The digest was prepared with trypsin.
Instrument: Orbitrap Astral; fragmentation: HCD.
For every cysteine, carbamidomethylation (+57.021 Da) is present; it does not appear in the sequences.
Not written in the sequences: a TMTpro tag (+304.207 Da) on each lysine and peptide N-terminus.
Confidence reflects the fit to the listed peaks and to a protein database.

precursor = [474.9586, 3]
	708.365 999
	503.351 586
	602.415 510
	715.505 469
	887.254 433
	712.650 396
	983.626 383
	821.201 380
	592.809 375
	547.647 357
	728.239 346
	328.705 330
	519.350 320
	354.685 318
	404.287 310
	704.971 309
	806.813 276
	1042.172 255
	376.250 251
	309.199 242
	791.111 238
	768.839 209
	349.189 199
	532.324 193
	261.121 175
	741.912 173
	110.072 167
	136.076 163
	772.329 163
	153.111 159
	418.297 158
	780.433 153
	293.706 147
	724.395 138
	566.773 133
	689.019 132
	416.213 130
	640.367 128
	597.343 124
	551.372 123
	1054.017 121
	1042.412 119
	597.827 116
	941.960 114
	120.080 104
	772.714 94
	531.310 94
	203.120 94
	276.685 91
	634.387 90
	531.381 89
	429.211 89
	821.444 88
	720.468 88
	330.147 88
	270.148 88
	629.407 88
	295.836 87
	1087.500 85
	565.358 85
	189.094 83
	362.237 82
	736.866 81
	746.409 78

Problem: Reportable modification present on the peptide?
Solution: Modifications to report: none.

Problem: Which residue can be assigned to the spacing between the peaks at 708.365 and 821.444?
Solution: gap=113.079; residue=leucine or isoleucine (L/I); residue mass=113.084

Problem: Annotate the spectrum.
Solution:
- y3, 349.189
- y6, 708.365
- y6²⁺, 354.685
- y7, 821.444
- b1, 404.287
- b2, 503.351
- b3, 602.415
- b4, 715.505
- imm. Y, 136.076

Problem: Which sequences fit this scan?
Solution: VVVIPYVSSR
How sure: 0.98

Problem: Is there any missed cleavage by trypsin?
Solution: It has none.

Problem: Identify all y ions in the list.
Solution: y3, y6 and y7.

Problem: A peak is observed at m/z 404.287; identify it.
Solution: It is b1 at m/z 404.287: the first residue (V), charge 1+.